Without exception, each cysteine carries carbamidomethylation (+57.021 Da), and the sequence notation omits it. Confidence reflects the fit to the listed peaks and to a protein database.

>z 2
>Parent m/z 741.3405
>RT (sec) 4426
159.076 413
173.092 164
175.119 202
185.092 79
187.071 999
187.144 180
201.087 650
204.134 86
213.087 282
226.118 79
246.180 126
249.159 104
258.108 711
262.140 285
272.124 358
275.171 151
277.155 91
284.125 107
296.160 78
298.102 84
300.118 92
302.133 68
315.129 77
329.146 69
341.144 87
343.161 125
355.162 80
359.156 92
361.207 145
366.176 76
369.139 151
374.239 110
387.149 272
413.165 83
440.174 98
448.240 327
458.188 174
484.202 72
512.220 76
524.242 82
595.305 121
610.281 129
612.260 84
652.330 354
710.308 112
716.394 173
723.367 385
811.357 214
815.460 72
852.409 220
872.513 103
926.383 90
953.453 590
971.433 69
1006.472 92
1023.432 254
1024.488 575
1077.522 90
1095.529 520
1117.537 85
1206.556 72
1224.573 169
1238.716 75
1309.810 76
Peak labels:
b2 187.071
b3 258.108
int(AE) 201.087
y9 953.453
y10 1024.488
y11 1095.529
a2 159.076
y7 723.367
int(AAE) 272.124
y6 652.330
y4 448.240
y2 262.140
b4 387.149
y8 852.409
b5 458.188
y12 1224.573
int(AT) 173.092
b4-H2O 369.139
y3 361.207
int(AAEA) 343.161
y5 595.305
int(ATE-H2O) 284.125
b5-H2O 440.174
a4 359.156
y11-H2O 1077.522
b7-H2O 612.260
y12-H2O 1206.556
int(ATE) 302.133
Possible sequences:
1. DAAEAATEAGFSVDK (prob. 99%)
Formula: C62H96N16O26
Theoretical neutral mass: 1480.6682 Da
Matched intensity: 68%
Cleavages seen: 12 of 14
Taxon: Ruegeria pomeroyi
Stretches of unproven order: D1-A2, D14-K15

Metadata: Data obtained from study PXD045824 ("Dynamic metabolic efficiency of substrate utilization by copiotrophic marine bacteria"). Species in the dataset: Alteromonas macleodii and Ruegeria pomeroyi DSS-3. Conditions of this sample: strain: DSS-3; material: cells; medium: acetate. Digestion: trypsin. Tandem mass spectra were obtained on Orbitrap Fusion.